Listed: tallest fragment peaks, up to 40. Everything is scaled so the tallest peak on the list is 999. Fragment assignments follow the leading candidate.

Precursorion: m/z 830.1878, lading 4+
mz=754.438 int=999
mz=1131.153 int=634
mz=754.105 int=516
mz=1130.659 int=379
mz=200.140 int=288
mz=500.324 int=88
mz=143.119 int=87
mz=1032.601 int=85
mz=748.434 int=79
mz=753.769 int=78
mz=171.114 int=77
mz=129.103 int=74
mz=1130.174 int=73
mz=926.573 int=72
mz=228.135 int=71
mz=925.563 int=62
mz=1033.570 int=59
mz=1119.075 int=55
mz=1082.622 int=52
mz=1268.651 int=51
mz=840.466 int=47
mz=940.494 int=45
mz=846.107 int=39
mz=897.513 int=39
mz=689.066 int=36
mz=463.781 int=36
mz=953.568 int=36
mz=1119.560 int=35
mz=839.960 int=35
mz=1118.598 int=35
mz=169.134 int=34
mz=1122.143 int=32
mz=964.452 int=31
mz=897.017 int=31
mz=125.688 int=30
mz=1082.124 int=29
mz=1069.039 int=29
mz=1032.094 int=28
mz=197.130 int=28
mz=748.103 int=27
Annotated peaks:
- y5, 500.324
- y20^2+, 1069.039
- y27^3+, 940.494
- b2, 171.114
- y1-H2O, 129.103
- a2, 143.119
Peptide candidates:
  AVATGVNGIDAIVAGHTHALFGQHTYTDPAGKK	0.60
Measured neutral mass: 3316.722 Da

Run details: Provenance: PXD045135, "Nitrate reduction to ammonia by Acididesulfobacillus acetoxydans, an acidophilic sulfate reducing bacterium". Sample: Acididesulfobacillus acetoxydans. Experimental condition: strain: DSM 29876; material: cells; medium: anoxic basal medium with glycerol and yeast extract; time: mid-exponential phase; treatment: sulfate as electron acceptor (20 mM sulfate). The enzyme used for digestion was trypsin. MS2 spectra: HCD, acquired on Orbitrap Exploris 480.